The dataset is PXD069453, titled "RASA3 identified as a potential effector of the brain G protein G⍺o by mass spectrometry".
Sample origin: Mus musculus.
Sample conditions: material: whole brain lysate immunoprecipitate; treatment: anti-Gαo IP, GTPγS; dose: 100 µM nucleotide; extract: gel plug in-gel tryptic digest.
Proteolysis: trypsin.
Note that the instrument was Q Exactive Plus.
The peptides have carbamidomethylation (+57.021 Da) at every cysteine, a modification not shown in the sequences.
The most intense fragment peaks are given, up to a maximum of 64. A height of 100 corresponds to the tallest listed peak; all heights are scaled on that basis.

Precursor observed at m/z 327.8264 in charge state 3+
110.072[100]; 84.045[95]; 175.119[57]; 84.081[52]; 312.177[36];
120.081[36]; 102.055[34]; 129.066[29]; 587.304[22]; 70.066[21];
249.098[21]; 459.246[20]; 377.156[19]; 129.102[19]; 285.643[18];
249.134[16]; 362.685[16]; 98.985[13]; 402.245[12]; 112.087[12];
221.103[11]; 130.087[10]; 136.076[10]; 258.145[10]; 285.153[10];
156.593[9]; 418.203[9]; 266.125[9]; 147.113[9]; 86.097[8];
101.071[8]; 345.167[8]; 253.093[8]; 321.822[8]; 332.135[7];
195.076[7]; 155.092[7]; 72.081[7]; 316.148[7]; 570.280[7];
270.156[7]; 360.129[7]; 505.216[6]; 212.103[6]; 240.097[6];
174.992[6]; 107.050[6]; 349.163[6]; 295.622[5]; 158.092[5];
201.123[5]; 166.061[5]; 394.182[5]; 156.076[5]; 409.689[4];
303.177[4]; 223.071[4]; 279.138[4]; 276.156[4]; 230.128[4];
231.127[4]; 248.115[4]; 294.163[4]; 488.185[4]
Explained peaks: 175.119 y1; 312.177 y2; 156.593 y2++; 459.246 y3; 230.128 y3++; 587.304 y4; 362.685 y5++; 158.092 y1-NH3; 570.280 y4-NH3; 285.643 y4-NH3++; 418.203 y6-NH3++; 240.097 b2-H2O; 377.156 b3-H2O; 505.216 b4-H2O; 102.055 a1; 321.822 precursor-H2O+++; 266.125 QH internal; 394.182 QHQ internal; 84.045 imm E-H2O; 101.071 imm Q; 110.072 imm H; 112.087 imm R-NH3; 120.081 imm F
Top hit: EQHQFHR, confident, 99%
Calculated mass: 980.4577 Da
Bonds covered: 5 of 6
From protein: Spectrin beta chain (Sptbn2, Q68FG2)
Location: 1489-1495
Organism: Mus musculus